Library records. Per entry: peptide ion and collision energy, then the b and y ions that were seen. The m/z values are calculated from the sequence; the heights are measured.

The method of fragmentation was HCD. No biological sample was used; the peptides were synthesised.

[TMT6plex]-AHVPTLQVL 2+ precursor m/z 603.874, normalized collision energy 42
132.102 [6.0%] y1,
231.170 [5.0%] y2,
301.207 [16.0%] b1,
317.697 [9.0%] b4^2,
368.221 [33.0%] b5^2,
424.763 [4.0%] b6^2,
438.266 [94.0%] b2,
488.793 [2.0%] b7^2,
537.335 [100.0%] b3,
634.387 [2.0%] b4,
735.435 [8.0%] b5,
848.519 [5.0%] b6,
976.578 [1.0%] b7

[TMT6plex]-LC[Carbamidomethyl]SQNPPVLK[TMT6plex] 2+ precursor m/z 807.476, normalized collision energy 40
343.254 [85.0%] b1,
376.276 [100.0%] y1,
391.771 [6.0%] y5^2,
489.360 [70.0%] y2,
503.285 [48.0%] b2,
588.428 [12.0%] y3,
590.317 [31.0%] b3,
685.481 [43.0%] y4,
718.376 [43.0%] b4,
782.534 [79.0%] y5,
832.418 [63.0%] b5,
896.577 [5.0%] y6,
929.471 [6.0%] b6,
1125.592 [2.0%] b8

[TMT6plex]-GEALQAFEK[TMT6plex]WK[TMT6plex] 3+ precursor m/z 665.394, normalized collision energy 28
376.276 [50.0%] y1,
416.234 [25.0%] b2,
460.310 [100.0%] y3^2,
524.831 [25.0%] y4^2,
562.355 [50.0%] y2,
598.366 [25.0%] y5^2,
633.884 [25.0%] y6^2,
716.914 [50.0%] b9^2,
789.974 [25.0%] y9^2,
809.953 [25.0%] b10^2

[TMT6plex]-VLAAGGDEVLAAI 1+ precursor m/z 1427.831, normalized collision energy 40
329.239 [100.0%] b1,
442.323 [77.0%] b2,
513.360 [60.0%] b3,
584.397 [24.0%] b4,
641.418 [10.0%] b5,
698.440 [6.0%] b6,
813.467 [45.0%] b7,
942.509 [28.0%] b8,
1041.578 [6.0%] b9,
1154.662 [2.0%] b10

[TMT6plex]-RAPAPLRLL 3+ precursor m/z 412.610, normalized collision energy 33
132.102 [11.0%] y1,
193.639 [35.0%] b1^2,
229.158 [14.0%] b2^2,
245.186 [6.0%] y2,
277.684 [6.0%] b3^2,
306.216 [27.0%] y5^2,
313.203 [37.0%] b4^2,
361.729 [7.0%] b5^2,
386.271 [3.0%] b1,
390.261 [3.0%] y7^2,
401.287 [6.0%] y3,
418.271 [21.0%] b6^2,
425.779 [1.0%] y8^2,
514.371 [15.0%] y4,
611.424 [100.0%] y5,
625.398 [4.0%] b4,
682.461 [10.0%] y6,
779.514 [29.0%] y7,
850.551 [6.0%] y8

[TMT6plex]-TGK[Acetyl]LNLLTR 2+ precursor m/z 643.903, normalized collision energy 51
175.119 [76.0%] y1,
276.167 [12.0%] y2,
331.218 [16.0%] b1,
388.239 [15.0%] b2,
389.251 [10.0%] y3,
502.335 [5.0%] y4,
558.345 [100.0%] b3,
616.378 [4.0%] y5,
671.429 [29.0%] b4,
785.472 [53.0%] b5,
898.556 [3.0%] b6,
899.567 [3.0%] y7,
956.589 [4.0%] y8